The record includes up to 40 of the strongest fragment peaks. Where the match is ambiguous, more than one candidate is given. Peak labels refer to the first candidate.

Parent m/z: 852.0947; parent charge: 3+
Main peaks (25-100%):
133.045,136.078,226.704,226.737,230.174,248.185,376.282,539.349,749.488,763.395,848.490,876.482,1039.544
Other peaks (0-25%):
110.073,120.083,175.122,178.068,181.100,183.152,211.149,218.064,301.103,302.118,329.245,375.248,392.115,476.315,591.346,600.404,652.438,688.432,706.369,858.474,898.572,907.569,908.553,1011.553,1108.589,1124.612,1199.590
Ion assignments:
376.282: y1 +K[+229.1629]
539.349: y2 +Y
652.438: y3 +L
749.488: y4 +P
375.248: y4++
907.569: y6 +GT
1124.612: y8 +GC[+57.0215]
329.245: b1 +[+229.1629]-V
476.315: b2 +F
591.346: b3 +D
706.369: b4 +D
763.395: b5 +G
876.482: b6 +I
1039.544: b7 +Y
1199.590: b8 +C[+57.0215]
858.474: b6-H2O
848.490: a6
1011.553: a7
183.152: PL-CO internal
211.149: PL internal
218.064: GC[+57.0215] internal
392.115: C[+57.0215]C[+57.0215]A internal
120.083: immonium F
133.045: immonium C(cam)
136.078: immonium Y
230.174: cleaved tag
Likeliest peptide: [+229.1629]-VFDDGIYC[+57.0215]C[+57.0215]AGC[+57.0215]GTPLYK[+229.1629]
Posterior probability: 99%
Mods: a TMT 6/10/11-plex tag on the N-terminus, carbamidomethylation on C8, carbamidomethylation on C9, carbamidomethylation on C12 and a TMT 6/10/11-plex tag on K18
Elemental formula: C107[13C]8H174N24[15N]2O33S3
Calculated monoisotopic mass: 2553.2108 Da
Precursor error: +20.1 ppm
Intensity explained: 78%
Residues whose order the peaks leave open: C9-A10, G11-C12, G13-T14

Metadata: The sample material stems from Arabidopsis thaliana. Sample details: material: whole seedlings. Protein cleavage by trypsin. Tandem mass spectra were obtained on Q Exactive by means of HCD fragmentation.